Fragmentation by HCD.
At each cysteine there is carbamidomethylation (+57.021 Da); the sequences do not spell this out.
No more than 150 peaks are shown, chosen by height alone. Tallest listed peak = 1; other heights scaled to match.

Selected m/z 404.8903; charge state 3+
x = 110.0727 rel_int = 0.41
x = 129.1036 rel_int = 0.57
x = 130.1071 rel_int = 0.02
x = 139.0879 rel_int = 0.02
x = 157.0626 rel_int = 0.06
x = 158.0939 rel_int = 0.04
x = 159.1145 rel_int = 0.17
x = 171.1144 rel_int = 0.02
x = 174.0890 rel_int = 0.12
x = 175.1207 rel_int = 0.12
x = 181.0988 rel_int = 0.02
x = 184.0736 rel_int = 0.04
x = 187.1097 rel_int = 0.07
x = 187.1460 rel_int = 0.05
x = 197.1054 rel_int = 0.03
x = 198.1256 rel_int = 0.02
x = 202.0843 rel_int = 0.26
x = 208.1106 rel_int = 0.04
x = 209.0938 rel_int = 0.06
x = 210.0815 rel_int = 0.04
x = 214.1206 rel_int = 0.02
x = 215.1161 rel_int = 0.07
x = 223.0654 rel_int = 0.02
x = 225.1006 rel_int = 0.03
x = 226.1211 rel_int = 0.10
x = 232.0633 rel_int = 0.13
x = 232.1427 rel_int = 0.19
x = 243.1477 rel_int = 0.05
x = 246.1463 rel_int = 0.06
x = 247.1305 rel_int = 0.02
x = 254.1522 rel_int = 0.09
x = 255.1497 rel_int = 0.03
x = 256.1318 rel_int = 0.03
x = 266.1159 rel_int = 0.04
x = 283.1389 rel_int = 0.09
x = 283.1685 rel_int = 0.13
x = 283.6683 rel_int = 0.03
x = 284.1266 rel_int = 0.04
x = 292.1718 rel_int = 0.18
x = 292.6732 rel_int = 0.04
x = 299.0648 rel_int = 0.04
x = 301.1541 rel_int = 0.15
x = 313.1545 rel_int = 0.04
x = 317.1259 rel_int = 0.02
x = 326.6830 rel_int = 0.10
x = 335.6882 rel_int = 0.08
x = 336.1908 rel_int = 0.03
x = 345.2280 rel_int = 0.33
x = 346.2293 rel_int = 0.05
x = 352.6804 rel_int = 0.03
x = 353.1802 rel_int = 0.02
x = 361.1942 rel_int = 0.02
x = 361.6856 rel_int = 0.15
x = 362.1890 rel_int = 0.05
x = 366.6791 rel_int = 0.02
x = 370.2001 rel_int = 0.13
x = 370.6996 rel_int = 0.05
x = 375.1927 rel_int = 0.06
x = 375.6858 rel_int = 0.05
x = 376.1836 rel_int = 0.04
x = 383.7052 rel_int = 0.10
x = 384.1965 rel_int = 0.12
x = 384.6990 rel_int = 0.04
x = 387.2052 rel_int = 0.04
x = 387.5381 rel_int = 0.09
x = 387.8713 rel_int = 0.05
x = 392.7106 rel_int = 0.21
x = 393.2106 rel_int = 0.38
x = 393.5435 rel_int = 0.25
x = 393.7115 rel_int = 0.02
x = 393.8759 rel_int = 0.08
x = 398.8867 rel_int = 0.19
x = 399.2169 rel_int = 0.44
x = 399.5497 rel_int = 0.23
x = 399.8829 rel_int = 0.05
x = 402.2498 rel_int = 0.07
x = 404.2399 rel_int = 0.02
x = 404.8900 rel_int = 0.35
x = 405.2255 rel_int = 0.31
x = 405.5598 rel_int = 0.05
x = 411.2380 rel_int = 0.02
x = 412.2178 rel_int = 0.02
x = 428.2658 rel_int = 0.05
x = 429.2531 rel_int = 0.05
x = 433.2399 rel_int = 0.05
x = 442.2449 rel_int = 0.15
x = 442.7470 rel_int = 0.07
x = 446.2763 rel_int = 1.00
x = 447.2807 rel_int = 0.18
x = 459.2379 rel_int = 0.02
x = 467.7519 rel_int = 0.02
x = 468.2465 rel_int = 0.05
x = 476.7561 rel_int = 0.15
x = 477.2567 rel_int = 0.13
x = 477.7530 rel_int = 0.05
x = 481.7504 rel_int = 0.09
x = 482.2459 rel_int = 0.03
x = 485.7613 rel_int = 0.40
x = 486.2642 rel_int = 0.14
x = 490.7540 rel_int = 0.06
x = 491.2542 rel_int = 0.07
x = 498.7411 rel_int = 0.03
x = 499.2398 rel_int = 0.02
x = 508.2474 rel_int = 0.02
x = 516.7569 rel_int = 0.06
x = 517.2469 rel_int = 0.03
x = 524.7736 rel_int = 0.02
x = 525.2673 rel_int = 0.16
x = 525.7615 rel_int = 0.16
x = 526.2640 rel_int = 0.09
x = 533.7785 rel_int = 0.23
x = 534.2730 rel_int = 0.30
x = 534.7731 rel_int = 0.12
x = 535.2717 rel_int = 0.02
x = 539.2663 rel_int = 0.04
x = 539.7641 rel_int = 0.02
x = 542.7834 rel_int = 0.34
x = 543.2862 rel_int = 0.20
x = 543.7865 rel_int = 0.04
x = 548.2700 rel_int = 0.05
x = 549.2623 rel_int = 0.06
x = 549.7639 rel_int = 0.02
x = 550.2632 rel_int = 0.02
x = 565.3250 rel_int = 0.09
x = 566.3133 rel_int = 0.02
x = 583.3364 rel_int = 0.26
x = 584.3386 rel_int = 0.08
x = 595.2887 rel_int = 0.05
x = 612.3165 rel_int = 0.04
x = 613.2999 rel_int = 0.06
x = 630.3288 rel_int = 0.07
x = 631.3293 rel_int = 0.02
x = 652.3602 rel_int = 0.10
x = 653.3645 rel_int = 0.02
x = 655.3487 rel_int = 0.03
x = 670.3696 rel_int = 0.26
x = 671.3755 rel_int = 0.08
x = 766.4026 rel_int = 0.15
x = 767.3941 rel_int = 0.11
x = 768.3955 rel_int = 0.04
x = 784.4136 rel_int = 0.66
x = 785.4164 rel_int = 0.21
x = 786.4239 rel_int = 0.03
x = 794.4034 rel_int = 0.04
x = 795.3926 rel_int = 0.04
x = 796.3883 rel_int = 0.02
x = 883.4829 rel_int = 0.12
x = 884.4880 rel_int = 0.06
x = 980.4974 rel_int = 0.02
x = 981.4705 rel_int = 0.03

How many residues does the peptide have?
It contains 11 residues.

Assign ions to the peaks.
175.12 y1 +R
232.14 y2 +G
345.23 y3 +I
446.28 y4 +T
583.34 y5 +H
292.17 y5^2+
670.37 y6 +S
335.69 y6^2+
784.41 y7 +N
392.71 y7^2+
883.48 y8 +V
442.24 y8^2+
485.76 y9^2+ +S
542.78 y10^2+ +N
362.19 y10^3+
243.15 b2 +KN
429.25 b4 +SV
630.33 b6 +NS
767.39 b7 +H
384.20 b7^2+
158.09 y1-17
215.12 y2-17
428.27 y4-18
565.33 y5-18
566.31 y5-17
283.17 y5-18^2+
652.36 y6-18
326.68 y6-18^2+
766.40 y7-18
383.71 y7-18^2+
433.24 y8-18^2+
476.76 y9-18^2+
533.78 y10-18^2+
534.27 y10-17^2+
226.12 b2-17
313.15 b3-17
411.24 b4-18
612.32 b6-18
613.30 b6-17
375.19 b7-18^2+
375.69 b7-17^2+
398.89 precursor-18^3+
399.22 precursor-17^3+
404.89 precursor^3+
159.11 int(SV-28)
171.11 int(IG)
174.09 int(NS-28)
184.07 int(NS-18)
187.11 int(SV)
197.11 int(SH-28)
202.08 int(NS)
214.12 int(VN)
225.10 int(SH)
301.15 int(NSV)
110.07 immonium H
283.67 y5-18^2+ isotope
292.67 y5^2+ isotope
336.19 y6^2+ isotope
346.23 y3 isotope
376.18 b7-17^2+ isotope
384.70 b7^2+ isotope
399.55 precursor-17^3+ isotope
399.88 precursor-17^3+ 2nd isotope
405.23 precursor^3+ isotope
405.56 precursor^3+ 2nd isotope
442.75 y8^2+ isotope
447.28 y4 isotope
477.26 y9-18^2+ isotope
486.26 y9^2+ isotope
534.77 y10-17^2+ isotope
535.27 y10-17^2+ 2nd isotope
543.29 y10^2+ isotope
543.79 y10^2+ 2nd isotope
584.34 y5 isotope
631.33 b6 isotope
653.36 y6-18 isotope
671.38 y6 isotope
768.40 b7 isotope
785.42 y7 isotope
786.42 y7 2nd isotope
884.49 y8 isotope

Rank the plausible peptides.
KNSVNSHTIGR
Confidence in the match: near certain, 99%